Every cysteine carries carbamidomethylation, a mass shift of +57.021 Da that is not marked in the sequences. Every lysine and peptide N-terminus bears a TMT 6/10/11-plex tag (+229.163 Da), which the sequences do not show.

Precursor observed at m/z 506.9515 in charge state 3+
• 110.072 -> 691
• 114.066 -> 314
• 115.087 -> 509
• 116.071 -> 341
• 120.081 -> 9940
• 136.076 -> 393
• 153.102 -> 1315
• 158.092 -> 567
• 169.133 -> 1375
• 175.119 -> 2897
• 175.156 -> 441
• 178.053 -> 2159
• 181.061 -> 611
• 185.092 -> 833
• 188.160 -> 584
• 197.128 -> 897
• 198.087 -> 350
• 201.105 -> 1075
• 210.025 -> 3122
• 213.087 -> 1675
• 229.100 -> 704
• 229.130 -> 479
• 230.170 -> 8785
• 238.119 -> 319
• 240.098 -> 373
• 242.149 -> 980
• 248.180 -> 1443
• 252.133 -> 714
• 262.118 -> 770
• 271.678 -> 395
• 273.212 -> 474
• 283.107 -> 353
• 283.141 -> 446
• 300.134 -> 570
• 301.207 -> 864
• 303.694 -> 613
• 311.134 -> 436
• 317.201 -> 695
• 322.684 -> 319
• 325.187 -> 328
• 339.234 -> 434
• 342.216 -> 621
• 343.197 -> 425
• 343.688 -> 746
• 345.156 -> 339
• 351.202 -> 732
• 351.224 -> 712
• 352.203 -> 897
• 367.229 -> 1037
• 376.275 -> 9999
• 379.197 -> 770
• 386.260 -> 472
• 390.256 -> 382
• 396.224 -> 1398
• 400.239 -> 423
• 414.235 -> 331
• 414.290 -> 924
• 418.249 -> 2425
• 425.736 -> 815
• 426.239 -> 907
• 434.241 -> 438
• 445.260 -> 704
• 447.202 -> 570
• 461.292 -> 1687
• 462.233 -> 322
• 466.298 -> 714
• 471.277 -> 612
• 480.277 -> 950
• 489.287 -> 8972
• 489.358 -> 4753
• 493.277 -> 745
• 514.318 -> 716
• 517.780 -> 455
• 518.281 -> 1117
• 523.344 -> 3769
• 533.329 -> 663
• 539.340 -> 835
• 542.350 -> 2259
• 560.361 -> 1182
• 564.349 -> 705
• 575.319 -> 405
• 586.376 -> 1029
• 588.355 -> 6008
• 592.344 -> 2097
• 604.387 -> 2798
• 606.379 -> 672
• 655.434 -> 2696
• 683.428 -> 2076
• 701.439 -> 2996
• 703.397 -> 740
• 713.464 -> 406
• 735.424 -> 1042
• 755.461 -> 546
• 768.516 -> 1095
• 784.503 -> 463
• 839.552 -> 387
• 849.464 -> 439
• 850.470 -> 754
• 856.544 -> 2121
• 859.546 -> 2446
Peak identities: {"376.275": "y1+", "120.081": "imm F", "489.287": "b3+", "230.170": "cleaved tag", "588.355": "b4+", "523.344": "y2+", "418.249": "b2+", "461.292": "a3+", "560.361": "a4+", "735.424": "b5+", "317.201": "b1+", "606.379": "y3-CH4SO+", "471.277": "b3-H2O+", "849.464": "b6+", "400.239": "b2-H2O+", "390.256": "a2+"}
ID: STAVFNM[+15.9949]FK
Match confidence: confident, 99%
Modified residues: oxidation on M7; Chemical formula: C64[13C]8H113N13[15N]2O18S; Calculated mass: 1517.8318 Da; Precursor mass error: +0.6 ppm; Share of listed intensity explained: 41%; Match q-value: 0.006; Precursor neutral mass: 1517.833 Da; Order not fixed by the main ion series: none

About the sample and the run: Proteins were cut into peptides with trypsin.